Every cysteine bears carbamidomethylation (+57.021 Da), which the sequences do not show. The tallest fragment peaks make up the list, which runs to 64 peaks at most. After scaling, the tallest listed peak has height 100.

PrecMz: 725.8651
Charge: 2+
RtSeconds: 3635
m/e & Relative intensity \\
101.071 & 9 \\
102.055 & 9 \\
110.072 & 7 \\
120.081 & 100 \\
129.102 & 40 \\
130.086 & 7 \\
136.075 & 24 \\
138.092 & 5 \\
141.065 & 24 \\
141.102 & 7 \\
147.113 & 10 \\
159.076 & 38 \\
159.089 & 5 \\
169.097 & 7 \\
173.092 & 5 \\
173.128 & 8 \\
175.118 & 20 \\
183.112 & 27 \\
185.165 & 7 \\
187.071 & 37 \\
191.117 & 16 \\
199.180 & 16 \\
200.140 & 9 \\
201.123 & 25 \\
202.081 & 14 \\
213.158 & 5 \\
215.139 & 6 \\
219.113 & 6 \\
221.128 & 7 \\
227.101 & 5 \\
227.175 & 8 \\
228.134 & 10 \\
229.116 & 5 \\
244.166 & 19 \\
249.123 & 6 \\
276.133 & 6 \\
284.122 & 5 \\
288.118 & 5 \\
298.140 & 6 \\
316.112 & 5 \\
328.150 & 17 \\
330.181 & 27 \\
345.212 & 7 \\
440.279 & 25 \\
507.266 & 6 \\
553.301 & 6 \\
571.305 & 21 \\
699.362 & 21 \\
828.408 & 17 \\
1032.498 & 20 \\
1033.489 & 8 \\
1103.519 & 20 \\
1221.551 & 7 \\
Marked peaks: 147.113 (y1), 244.166 (y2), 345.212 (y3), 571.305 (y5), 699.362 (y7), 828.408 (y8), 1032.498 (y10), 201.123 (b2), 129.102 (y1-H2O), 130.086 (y1-NH3), 553.301 (y5-H2O), 183.112 (b2-H2O), 330.181 (b3-H2O), 173.128 (a2), 141.102 (int AP-CO), 159.076 (int EG-CO), 169.097 (int AP), 187.071 (int EG), 191.117 (int FA-CO), 219.113 (int FA), 221.128 (int TF-CO), 227.101 (int PE), 249.123 (int TF), 276.133 (int FAG), 298.140 (int APE), 328.150 (int PET), 102.055 (immonium E), 120.081 (immonium F)
Assignment: VTFAGFEGAPETPK
Conf.: very high, 99%
Could also be: none
PTMs: none
Elemental formula: C67H99N15O21
Calculated mass: 1449.7140 Da
Explained intensity: 67%
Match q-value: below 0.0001
Organism: Phaeocystis antarctica
Neutral mass: 1449.716 Da

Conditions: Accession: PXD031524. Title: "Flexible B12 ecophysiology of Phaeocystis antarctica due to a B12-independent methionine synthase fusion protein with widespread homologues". The specimen is from Phaeocystis antarctica. Protease used: trypsin. The mass spectrometer used for acquisition was Q Exactive.